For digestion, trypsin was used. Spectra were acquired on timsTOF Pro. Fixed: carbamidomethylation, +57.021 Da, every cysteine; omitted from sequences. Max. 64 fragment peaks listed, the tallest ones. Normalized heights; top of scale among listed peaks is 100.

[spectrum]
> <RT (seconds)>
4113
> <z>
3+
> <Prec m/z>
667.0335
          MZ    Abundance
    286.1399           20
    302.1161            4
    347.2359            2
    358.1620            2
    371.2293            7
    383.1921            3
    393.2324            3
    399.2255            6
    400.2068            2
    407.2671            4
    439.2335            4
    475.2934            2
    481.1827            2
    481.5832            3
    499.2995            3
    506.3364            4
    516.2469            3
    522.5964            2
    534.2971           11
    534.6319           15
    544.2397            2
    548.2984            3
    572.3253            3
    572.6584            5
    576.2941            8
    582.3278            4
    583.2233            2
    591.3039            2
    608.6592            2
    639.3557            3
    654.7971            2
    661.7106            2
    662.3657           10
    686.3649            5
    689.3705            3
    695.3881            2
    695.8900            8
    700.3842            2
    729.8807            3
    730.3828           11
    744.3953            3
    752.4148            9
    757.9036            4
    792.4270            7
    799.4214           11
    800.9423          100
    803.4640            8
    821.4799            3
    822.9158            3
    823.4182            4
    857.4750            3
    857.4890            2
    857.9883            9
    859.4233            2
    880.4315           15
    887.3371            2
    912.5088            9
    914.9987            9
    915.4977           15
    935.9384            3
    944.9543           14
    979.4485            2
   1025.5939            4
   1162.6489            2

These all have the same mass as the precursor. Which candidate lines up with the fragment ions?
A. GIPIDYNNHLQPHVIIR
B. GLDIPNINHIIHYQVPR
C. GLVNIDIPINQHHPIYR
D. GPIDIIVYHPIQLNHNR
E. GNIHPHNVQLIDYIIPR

GLDIPNINHIIHYQVPR (B).

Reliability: 99%
Fragment ions: b3 286.1399, a4 371.2293, b4 399.2255, internal PNIN 439.2335, y4 499.2995, internal PNINH 576.2941, y5 662.3657, internal PNINHI 689.3705, y11²⁺ 695.3881, y12²⁺ 752.4148, y13-NH3²⁺ 792.4270, y6 799.4214, y13²⁺ 800.9423, y14²⁺ 857.4750, y7 912.5088, y15²⁺ 914.9987, y15²⁺ iso1 915.4977, y8 1025.5939, y9 1162.6489